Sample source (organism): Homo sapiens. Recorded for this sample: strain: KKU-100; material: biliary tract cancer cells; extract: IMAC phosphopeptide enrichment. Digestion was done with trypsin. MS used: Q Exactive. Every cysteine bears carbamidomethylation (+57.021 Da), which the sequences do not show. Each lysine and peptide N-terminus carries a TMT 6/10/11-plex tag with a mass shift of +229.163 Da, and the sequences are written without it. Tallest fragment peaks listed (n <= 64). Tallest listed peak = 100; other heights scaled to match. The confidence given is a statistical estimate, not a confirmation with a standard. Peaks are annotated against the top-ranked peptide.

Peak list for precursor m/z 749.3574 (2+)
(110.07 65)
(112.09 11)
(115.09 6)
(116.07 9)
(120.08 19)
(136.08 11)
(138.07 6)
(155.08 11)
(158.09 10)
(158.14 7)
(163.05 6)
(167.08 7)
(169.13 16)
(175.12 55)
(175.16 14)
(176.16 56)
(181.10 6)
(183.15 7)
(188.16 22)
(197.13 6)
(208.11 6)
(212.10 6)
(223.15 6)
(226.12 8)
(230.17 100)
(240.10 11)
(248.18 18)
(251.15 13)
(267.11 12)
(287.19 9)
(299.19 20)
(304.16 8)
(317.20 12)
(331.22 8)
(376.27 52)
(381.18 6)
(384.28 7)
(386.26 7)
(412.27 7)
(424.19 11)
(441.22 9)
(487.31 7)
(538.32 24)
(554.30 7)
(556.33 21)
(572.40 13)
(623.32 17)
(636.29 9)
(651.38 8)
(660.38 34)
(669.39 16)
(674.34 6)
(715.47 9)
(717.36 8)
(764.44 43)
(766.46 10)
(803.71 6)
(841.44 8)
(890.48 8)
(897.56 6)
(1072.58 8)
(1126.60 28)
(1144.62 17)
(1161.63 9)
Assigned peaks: 175.12 (y_1 +R) | 304.16 (y_2 +E) | 441.22 (y_3 +H) | 554.30 (y_4 +L) | 764.44 (y_6 +PL) | 158.09 (y_1-NH3) | 424.19 (y_3-NH3) | 890.48 (y_8-H3PO4) | 412.27 (b_2-H3PO4) | 636.29 (b_4-H3PO4) | 110.07 (immonium H) | 112.09 (immonium R-NH3) | 230.17 (whole tag)
First choice: S[Phospho]LGS[Phospho]PLLHER 99%
PTMs: phosphorylation on S1 and phosphorylation on S4 | Bond coverage: 5 of 9 | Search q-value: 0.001 | Protein's organism: Homo sapiens | Residues the ladder does not order: S1-S4, P5-L6